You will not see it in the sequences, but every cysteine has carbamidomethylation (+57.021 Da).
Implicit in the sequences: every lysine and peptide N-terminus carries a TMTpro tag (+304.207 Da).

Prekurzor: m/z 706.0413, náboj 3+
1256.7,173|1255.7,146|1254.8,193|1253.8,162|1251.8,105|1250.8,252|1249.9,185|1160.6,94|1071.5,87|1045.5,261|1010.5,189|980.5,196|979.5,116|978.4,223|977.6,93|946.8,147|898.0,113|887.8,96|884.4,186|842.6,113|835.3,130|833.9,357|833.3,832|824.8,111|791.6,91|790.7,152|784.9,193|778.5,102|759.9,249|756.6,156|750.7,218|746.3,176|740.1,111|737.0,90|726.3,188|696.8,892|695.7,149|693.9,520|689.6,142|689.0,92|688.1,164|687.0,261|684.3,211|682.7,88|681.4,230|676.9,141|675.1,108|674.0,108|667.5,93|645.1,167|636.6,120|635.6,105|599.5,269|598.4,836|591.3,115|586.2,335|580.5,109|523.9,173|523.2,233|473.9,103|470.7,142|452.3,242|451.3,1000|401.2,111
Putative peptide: TEQGPQ[Deamidated]VDETQFK
Probability: 50%
Alternatives: TEQ[Deamidated]GPQVDETQFK (45%)
Too few site-determining ions to place the modification firmly.
Observed mass: 2115.102 Da
Ions assigned under the best match:
1256.7,173 "n/a"|1255.7,146 "n/a"|1254.8,193 "n/a"|1253.8,162 "n/a"|1251.8,105 "n/a"|1250.8,252 "n/a"|1249.9,185 "n/a"|1160.6,94 "b8"|1071.5,87 "y6"|1045.5,261 "b7"|1010.5,189 "n/a"|980.5,196 "n/a"|979.5,116 "n/a"|978.4,223 "n/a"|977.6,93 "n/a"|946.8,147 "n/a"|898.0,113 "n/a"|887.8,96 "n/a"|884.4,186 "n/a"|842.6,113 "n/a"|835.3,130 "n/a"|833.9,357 "n/a"|833.3,832 "b12 2+"|824.8,111 "n/a"|791.6,91 "n/a"|790.7,152 "n/a"|784.9,193 "n/a"|778.5,102 "n/a"|759.9,249 "b11 2+"|756.6,156 "n/a"|750.7,218 "n/a"|746.3,176 "n/a"|740.1,111 "n/a"|737.0,90 "n/a"|726.3,188 "y3"|696.8,892 "n/a"|695.7,149 "n/a"|693.9,520 "n/a"|689.6,142 "n/a"|689.0,92 "n/a"|688.1,164 "n/a"|687.0,261 "b10-H2O 2+"|684.3,211 "n/a"|682.7,88 "n/a"|681.4,230 "n/a"|676.9,141 "n/a"|675.1,108 "n/a"|674.0,108 "n/a"|667.5,93 "n/a"|645.1,167 "n/a"|636.6,120 "n/a"|635.6,105 "n/a"|599.5,269 "y2 M+1"|598.4,836 "y2"|591.3,115 "n/a"|586.2,335 "y7 2+"|580.5,109 "n/a"|523.9,173 "n/a"|523.2,233 "b7 2+"|473.9,103 "b6 2+"|470.7,142 "n/a"|452.3,242 "y1 M+1"|451.3,1000 "y1"|401.2,111 "n/a"

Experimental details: This sample is of Mus musculus origin. Sample conditions: material: liver; mixed channels: liver from 8 mouse strains (129S1/SvImJ, A/J, C57BL/6J, CAST/EiJ, NOD/ShiLtJ, NZO/HlLtJ, PWK/PhJ, WSB/EiJ). Proteins were digested with trypsin. Precursors were fragmented using CID; instrument: Orbitrap Eclipse. Low-resolution MS/MS; allow 0.5 m/z on fragment masses.